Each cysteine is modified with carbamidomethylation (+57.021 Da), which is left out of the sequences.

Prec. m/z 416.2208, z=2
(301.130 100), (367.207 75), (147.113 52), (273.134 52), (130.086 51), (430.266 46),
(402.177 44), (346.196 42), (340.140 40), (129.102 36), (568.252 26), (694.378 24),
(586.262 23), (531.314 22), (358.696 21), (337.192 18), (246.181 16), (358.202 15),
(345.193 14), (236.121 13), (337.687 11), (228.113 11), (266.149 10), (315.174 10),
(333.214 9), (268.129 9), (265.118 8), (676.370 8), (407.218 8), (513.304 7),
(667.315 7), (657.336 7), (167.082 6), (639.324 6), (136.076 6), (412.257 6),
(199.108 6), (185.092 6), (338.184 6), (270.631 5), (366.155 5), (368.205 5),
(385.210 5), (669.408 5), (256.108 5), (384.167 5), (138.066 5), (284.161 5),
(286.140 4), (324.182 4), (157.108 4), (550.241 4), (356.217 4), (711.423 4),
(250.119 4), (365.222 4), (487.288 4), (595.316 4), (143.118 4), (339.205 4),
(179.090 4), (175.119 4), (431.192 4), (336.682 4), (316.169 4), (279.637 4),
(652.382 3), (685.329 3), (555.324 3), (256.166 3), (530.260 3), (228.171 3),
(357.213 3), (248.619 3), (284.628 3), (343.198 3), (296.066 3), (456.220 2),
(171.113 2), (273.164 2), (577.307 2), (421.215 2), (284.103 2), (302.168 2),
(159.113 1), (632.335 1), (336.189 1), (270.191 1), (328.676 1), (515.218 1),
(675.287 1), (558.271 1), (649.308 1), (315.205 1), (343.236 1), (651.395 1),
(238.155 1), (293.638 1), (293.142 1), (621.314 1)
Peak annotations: b2 = 301.130; y1 = 147.113; a2 = 273.134; y1-NH3 = 130.086; y4 = 430.266; b3 = 402.177; y1-H2O = 129.102; b5-H2O = 568.252; y6 = 694.378; b5 = 586.262; y5 = 531.314; y2 = 246.181; PSV-H2O internal = 266.149; y3 = 333.214; TPS-H2O internal = 268.129; YT internal = 265.118; y6-H2O = 676.370; parent-H2O(2+) = 407.218; y5-H2O = 513.304; b6-H2O = 667.315; a6 = 657.336; PS-H2O internal = 167.082; immonium Y = 136.076; y4-H2O = 412.257; TP internal = 199.108; PS internal = 185.092; TPSV internal = 385.210; b3-H2O = 384.167; PSV internal = 284.161; TPS internal = 286.140; b4(2+) = 250.119; b6 = 685.329; y2-H2O = 228.171; b5-H2O(2+) = 284.628; TP-CO internal = 171.113; a5 = 558.271; y3-H2O = 315.205; b5(2+) = 293.638
Proposed peptides:
- HYTPSVK 0.99
PTMs: none
Chemical formula: C38H58N10O11
Monoisotopic mass: 830.4287 Da
Precursor mass error: -1.9 ppm
Share of listed intensity explained: 60%
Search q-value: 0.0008
Species: Homo sapiens

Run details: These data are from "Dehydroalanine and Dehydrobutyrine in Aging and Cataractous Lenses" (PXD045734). The origin of the sample is Homo sapiens. Conditions of this sample: material: lens fiber cells; extract: urea-insoluble fraction. Proteins were subjected to digestion with trypsin. The measurements used Q Exactive as the mass spectrometer and HCD for fragmentation.